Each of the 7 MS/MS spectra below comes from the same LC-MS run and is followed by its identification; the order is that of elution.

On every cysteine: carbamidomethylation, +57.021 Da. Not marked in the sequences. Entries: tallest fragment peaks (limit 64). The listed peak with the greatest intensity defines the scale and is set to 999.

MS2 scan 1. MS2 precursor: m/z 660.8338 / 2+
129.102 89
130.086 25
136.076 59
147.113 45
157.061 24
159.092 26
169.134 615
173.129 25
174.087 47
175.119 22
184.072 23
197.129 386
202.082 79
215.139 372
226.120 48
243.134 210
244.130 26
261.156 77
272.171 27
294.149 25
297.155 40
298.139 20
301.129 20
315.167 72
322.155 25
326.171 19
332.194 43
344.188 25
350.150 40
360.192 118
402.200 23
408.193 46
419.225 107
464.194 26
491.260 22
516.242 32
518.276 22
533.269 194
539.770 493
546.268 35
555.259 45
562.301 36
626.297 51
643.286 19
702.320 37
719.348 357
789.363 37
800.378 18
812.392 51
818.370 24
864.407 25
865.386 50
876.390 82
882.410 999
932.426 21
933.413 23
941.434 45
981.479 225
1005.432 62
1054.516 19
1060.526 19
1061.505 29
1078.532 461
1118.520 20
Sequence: LEPVYWNSANK (confident)
Chemical formula: C61H89N15O18
Explained intensity: 86%
Source protein: Ephrin-B3 (EFNB3, Q15768)
Stretches of unproven order: L1-E2
Fragment matches: 882.41 -> y7, 169.13 -> int. PV-CO, 539.77 -> y9^2+, 1078.53 -> y9, 197.13 -> int. PV, 215.14 -> a2, 719.35 -> y6, 981.48 -> y8, 243.13 -> b2, 533.27 -> y5, 360.19 -> int. PVY, 419.23 -> y4, 129.10 -> y1-H2O, 202.08 -> int. NS, 261.16 -> y2, 315.17 -> y3-NH3, 136.08 -> imm(Y), 865.39 -> y7-NH3, 174.09 -> int. NS-CO, 147.11 -> y1, 332.19 -> y3, 350.15 -> int. YW, 702.32 -> y6-NH3, 546.27 -> int. PVYW, 516.24 -> y5-NH3, 1061.51 -> y9-NH3, 464.19 -> int. YWN, 244.13 -> y2-NH3, 159.09 -> imm(W), 322.16 -> int. YW-CO, 864.41 -> y7-H2O, 130.09 -> y1-NH3, 184.07 -> int. NS-H2O, 402.20 -> y4-NH3, 301.13 -> int. WN, 326.17 -> int. EPV

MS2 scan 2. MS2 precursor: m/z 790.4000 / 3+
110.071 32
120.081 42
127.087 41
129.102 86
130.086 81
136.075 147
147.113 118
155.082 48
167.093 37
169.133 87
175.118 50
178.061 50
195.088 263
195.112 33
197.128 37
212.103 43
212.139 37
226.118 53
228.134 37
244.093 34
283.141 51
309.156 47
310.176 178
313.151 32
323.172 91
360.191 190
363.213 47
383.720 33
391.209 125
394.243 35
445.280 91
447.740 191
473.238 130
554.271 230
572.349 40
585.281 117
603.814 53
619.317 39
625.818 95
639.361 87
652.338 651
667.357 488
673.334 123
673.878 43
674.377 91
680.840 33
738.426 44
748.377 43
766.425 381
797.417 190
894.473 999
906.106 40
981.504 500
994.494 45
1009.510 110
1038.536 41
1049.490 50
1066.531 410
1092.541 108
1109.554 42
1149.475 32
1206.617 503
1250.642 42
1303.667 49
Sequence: GHPVYIVQDGPPQSPPNIYYK (confident)
Chemical formula: C111H161N27O31
Explained intensity: 86%
Source protein: Ephrin-B3 (EFNB3, Q15768)
Stretches of unproven order: G1-H2, P3-V4, S14-P15, P16-I18
Fragment matches: 894.47 -> b8, 652.34 -> y11^2+, 1206.62 -> y10, 981.50 -> y8, 667.36 -> b6, 1066.53 -> b10, 766.43 -> b7, 195.09 -> b2, 554.27 -> b5, 447.74 -> b8^2+, 360.19 -> int. PVY, 797.42 -> y6, 310.18 -> y2, 136.08 -> imm(Y), 473.24 -> y3, 391.21 -> b4, 147.11 -> y1, 1009.51 -> b9, 1092.54 -> y9-NH3, 323.17 -> int. PPQ, 169.13 -> int. PV-CO, 639.36 -> a6, 129.10 -> y1-H2O, 130.09 -> y1-NH3, 226.12 -> int. PQ, 603.81 -> y10^2+, 1303.67 -> y11, 155.08 -> int. GP, 309.16 -> int. PPN, 363.21 -> a4, 738.43 -> a7, 212.10 -> int. PN, 1109.55 -> y9, 127.09 -> int. GP-CO, 1038.54 -> a10, 197.13 -> int. PV, 228.13 -> int. VQ, 167.09 -> a2, 244.09 -> int. QD, 383.72 -> b7^2+, 195.11 -> int. PP, 110.07 -> imm(H), 313.15 -> int. PQS

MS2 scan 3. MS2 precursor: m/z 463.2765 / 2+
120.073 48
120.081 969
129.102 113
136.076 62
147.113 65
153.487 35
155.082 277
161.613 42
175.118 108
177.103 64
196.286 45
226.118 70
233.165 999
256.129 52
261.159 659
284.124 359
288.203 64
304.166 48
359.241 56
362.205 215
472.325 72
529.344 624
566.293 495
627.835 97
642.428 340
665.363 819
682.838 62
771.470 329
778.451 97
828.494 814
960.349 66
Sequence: PGELGIALR (confident)
Chemical formula: C41H72N12O12
Explained intensity: 38%
Source protein: Ephrin-B3 (EFNB3, Q15768)
Stretches of unproven order: none
Fragment matches: 828.49 -> y8, 529.34 -> y5, 284.12 -> b3, 642.43 -> y6, 771.47 -> y7, 155.08 -> b2, 175.12 -> y1, 472.33 -> y4, 288.20 -> y2, 359.24 -> y3, 256.13 -> a3

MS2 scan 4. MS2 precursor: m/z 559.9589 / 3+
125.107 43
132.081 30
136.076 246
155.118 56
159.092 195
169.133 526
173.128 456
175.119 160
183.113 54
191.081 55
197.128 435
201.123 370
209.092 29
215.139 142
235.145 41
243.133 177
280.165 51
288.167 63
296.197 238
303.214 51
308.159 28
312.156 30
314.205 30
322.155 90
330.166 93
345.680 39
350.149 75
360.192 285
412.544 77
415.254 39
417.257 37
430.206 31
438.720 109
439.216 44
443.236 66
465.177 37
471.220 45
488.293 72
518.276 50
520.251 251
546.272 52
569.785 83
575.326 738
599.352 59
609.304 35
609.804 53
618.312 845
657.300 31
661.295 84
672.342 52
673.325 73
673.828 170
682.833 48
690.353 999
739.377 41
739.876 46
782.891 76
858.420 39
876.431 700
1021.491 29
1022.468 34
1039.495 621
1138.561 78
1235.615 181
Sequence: LSLEPVYWN(+0.98)SANKR (confident)
Chemical formula: C76H116N20O23
Explained intensity: 93%
Source protein: Ephrin-B3 (EFNB3, Q15768)
Stretches of unproven order: none
Fragment matches: 690.35 -> y6, 618.31 -> y10^2+, 575.33 -> y5, 876.43 -> y7, 1039.50 -> y8, 169.13 -> int. PV-CO, 173.13 -> a2, 197.13 -> int. PV, 201.12 -> b2, 360.19 -> int. PVY, 520.25 -> y8^2+, 136.08 -> imm(Y), 296.20 -> b3-H2O, 159.09 -> imm(W), 1235.62 -> y10, 243.13 -> int. LE, 673.83 -> y11-H2O^2+, 175.12 -> y1, 215.14 -> int. LE-CO, 438.72 -> y7^2+, 330.17 -> int. SLE, 322.16 -> int. YW-CO, 661.30 -> int. PVYWN(+0.98), 569.79 -> y9^2+, 1138.56 -> y9, 782.89 -> y13^2+, 350.15 -> int. YW, 673.33 -> y6-NH3, 488.29 -> y4, 288.17 -> y5^2+, 183.11 -> b2-H2O, 609.80 -> y10-NH3^2+, 672.34 -> y6-H2O, 546.27 -> int. PVYW, 303.21 -> y2, 682.83 -> y11^2+, 739.88 -> y12^2+ iso1, 739.38 -> y12^2+, 345.68 -> y6^2+, 858.42 -> y7-H2O, 417.26 -> y3, 465.18 -> int. YWN(+0.98), 609.30 -> y10-H2O^2+, 1022.47 -> y8-NH3, 430.21 -> y7-NH3^2+, 312.16 -> int. SLE-H2O, 314.21 -> b3, 1021.49 -> y8-H2O

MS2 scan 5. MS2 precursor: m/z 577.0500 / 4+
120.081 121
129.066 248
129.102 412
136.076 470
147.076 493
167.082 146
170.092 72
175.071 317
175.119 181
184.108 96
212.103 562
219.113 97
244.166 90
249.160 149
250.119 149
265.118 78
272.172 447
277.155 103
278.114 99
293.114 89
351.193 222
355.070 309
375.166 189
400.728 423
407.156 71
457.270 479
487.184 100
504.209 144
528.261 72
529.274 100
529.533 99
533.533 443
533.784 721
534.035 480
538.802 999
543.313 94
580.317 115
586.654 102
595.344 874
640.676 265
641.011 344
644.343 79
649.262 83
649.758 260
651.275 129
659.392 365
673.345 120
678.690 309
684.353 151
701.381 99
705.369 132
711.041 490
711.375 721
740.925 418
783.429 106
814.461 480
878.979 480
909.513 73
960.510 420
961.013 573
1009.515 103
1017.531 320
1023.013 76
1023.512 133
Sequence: SSPNYEFYKLYLVGGAQGRR (confident)
Chemical formula: C105H157N29O30
Explained intensity: 81%
Source protein: Ephrin-B3 (EFNB3, Q15768)
Stretches of unproven order: G14-R19
Fragment matches: 538.80 -> y10^2+, 595.34 -> y11^2+, 533.78 -> y18^4+ iso1, 711.38 -> y18^3+ iso1, 961.01 -> y16^2+ iso1, 212.10 -> int. PN, 147.08 -> a2, 711.04 -> y18^3+, 534.04 -> y18^4+ iso2, 814.46 -> y14^2+, 878.98 -> y15^2+, 457.27 -> y9^2+, 136.08 -> imm(Y), 533.53 -> y18^4+, 400.73 -> y8^2+, 960.51 -> y16^2+, 740.93 -> y13^2+, 659.39 -> y12^2+, 641.01 -> y16^3+ iso1, 1017.53 -> y17^2+, 175.07 -> b2, 678.69 -> y17^3+, 640.68 -> y16^3+, 129.07 -> int. GA, 351.19 -> y7^2+, 375.17 -> int. PNY, 175.12 -> y1, 684.35 -> y7-NH3, 250.12 -> int. NY-CO, 249.16 -> int. LY-CO, 504.21 -> int. PNYE, 651.28 -> int. PNYEF, 120.08 -> imm(F), 783.43 -> y8-NH3, 277.16 -> int. LY, 701.38 -> y7, 278.11 -> int. NY, 184.11 -> int. PN-CO, 543.31 -> y14^3+, 293.11 -> int. YE, 265.12 -> int. YE-CO, 407.16 -> int. NYE

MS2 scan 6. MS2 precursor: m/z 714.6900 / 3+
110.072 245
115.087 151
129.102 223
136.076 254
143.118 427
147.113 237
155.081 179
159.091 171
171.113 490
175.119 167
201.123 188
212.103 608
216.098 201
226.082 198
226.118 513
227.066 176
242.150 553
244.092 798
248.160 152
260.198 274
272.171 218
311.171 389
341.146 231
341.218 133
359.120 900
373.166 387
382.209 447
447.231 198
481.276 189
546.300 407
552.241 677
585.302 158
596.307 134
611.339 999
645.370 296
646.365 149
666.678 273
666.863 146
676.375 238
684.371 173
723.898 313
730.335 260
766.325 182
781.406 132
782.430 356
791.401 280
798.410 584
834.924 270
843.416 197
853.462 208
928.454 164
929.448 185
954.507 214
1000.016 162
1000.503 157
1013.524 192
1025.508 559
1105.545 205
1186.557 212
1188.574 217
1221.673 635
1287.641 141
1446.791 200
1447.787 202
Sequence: (+43.01)-TPGGPQDPQPGLTAHVVSAGGR (fairly confident)
Chemical formula: C90H144N30O31
Explained intensity: 36%
Source protein: tRNA (34-2'-O)-methyltransferase regulator WDR6 (WDR6, Q9NNW5)
Stretches of unproven order: P2-Q6, P8-Q9, P10-L12, S18-G21
Fragment matches: 611.34 -> y13^2+, 552.24 -> int. PGGPQD, 1221.67 -> y13, 212.10 -> int. PGG, 546.30 -> y6, 782.43 -> y8, 723.90 -> y15^2+, 645.37 -> y7, 666.68 -> y21^3+, 110.07 -> imm(H), 341.15 -> int. PQD, 1188.57 -> b12, 954.51 -> y10, 853.46 -> y9, 1447.79 -> y15 iso1, 216.10 -> int. SAG, 1446.79 -> y15, 447.23 -> y5, 175.12 -> y1, 666.86 -> y14-NH3^2+, 781.41 -> y16^2+

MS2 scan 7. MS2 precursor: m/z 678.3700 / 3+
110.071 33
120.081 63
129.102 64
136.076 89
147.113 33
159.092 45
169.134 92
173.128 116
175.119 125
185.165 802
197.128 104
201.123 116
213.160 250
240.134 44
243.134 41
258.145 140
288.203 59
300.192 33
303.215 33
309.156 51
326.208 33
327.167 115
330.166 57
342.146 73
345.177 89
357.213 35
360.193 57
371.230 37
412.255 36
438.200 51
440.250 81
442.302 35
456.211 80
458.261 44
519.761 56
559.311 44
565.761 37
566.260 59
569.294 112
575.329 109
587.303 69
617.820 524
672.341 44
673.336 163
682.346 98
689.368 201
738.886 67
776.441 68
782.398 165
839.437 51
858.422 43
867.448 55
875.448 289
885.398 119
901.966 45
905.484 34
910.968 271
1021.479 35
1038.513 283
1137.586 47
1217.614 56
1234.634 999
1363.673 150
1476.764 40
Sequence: LVSGLSLEPVYWNSANKR (fairly confident)
Chemical formula: C92H145N25O27
Explained intensity: 82%
Source protein: Ephrin-B3 (EFNB3, Q15768)
Stretches of unproven order: L1-V2, S14-N16
Fragment matches: 1234.63 -> y10, 185.17 -> a2, 617.82 -> y10^2+, 875.45 -> y7, 1038.51 -> y8, 910.97 -> y16^2+, 213.16 -> b2, 689.37 -> y6, 782.40 -> y13^2+, 673.34 -> y11-H2O^2+, 1363.67 -> y11, 258.15 -> int. SGL, 175.12 -> y1, 201.12 -> int. LS, 173.13 -> int. LS-CO, 569.29 -> y9^2+, 575.33 -> y5, 197.13 -> int. PV, 682.35 -> y11^2+, 169.13 -> int. PV-CO, 136.08 -> imm(Y), 345.18 -> int. SGLS, 738.89 -> y12^2+, 360.19 -> int. PVY, 330.17 -> int. SLE, 1217.61 -> y10-NH3, 519.76 -> y8^2+, 867.45 -> y15^2+, 1137.59 -> y9, 159.09 -> imm(W), 901.97 -> y16-H2O^2+, 672.34 -> y6-NH3, 240.13 -> int. SGL-H2O, 858.42 -> y7-NH3, 243.13 -> int. LE, 1476.76 -> y12, 371.23 -> int. GLSL, 1021.48 -> y8-NH3, 357.21 -> b4, 300.19 -> b3, 303.22 -> y2

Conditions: Sampled organism(s): Homo sapiens. The fragments were produced by HCD.